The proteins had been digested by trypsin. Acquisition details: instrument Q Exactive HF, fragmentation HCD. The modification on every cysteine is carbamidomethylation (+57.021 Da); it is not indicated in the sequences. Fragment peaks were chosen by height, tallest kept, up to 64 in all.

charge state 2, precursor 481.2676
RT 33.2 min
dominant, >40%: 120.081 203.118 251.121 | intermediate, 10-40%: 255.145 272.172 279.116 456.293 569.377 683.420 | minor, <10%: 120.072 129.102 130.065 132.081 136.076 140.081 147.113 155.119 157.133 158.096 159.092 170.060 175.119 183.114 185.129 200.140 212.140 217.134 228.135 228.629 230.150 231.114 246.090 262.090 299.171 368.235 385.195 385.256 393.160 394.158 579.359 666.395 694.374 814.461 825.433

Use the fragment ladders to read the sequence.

The 2+ precursor at m/z 481.2676 corresponds to a neutral mass of 960.521 Da.

The y-ion series, read from the C-terminus, with a start of 19.018 (water plus a proton):
y1 175.119: +156.101 = R
y2 272.172: +97.053 = P
y3 385.256: +113.084 = L/I
y4 456.293: +71.037 = A
y5 569.377: +113.084 = L/I
y6 683.420: +114.043 = N
y7 814.461: +131.041 = M
Remaining mass between the last y ion and MH+: 147.07 = F

b series read N-terminus first; origin at a proton (1.007):
b2 279.116: +278.109 = maybe D + Y, or F + M; order not shown
b3 393.160: +114.044 = N

Record: peptide FMNIALPR, matched; mass 960.522 Da, calculated. The steps do not tell L from I, so the letters chosen there are not shown by the ladders.

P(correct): 99%
Annotation: 175.119: y1 | 272.172: y2 | 385.256: y3 | 456.293: y4 | 569.377: y5 | 683.420: y6 | 814.461: y7 | 279.116: b2 | 393.160: b3 | 255.145: y2-NH3 | 666.395: y6-NH3 | 251.121: a2 | 157.133: IA-CO internal | 185.129: IA internal | 200.140: NI-CO internal | 228.135: NI internal | 246.090: MN internal | 299.171: NIA internal | 120.081: imm F